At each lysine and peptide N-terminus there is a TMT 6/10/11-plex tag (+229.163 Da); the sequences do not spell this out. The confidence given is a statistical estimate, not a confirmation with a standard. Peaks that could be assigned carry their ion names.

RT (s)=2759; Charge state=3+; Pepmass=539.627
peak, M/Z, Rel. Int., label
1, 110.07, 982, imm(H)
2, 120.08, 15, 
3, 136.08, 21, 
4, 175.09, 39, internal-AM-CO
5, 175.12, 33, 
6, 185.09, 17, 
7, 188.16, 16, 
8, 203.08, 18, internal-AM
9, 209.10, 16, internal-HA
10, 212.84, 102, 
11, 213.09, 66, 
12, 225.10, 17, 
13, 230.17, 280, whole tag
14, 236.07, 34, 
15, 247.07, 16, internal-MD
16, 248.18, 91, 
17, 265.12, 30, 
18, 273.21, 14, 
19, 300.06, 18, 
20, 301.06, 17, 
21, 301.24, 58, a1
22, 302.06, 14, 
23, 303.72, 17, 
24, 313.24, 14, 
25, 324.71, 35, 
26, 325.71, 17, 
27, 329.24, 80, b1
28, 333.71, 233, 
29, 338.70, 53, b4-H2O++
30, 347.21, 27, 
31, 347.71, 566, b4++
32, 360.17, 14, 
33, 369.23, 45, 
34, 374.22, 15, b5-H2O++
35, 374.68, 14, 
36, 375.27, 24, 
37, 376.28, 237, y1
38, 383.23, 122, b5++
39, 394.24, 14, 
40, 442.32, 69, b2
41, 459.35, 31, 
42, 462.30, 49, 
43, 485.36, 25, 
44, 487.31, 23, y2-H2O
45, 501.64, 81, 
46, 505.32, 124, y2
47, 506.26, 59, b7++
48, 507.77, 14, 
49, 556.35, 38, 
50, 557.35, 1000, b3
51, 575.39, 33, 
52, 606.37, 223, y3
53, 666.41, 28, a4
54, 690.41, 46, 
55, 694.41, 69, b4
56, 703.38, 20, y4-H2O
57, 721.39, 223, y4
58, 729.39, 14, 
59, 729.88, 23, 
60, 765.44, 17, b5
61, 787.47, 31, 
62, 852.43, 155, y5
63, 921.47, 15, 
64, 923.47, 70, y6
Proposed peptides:
1. VIDHAMDTEK [99%]
Elemental formula: C64[13C]8H119N15[15N]2O22S
Explained intensity: 77%
Cleavages seen: 9 of 9
Taxon: Equus caballus
Measured neutral mass: 1615.859 Da

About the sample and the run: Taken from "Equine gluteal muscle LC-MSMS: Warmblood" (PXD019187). The sample originates from Equus caballus. Digestion was done with trypsin. Instrument | Q Exactive HF.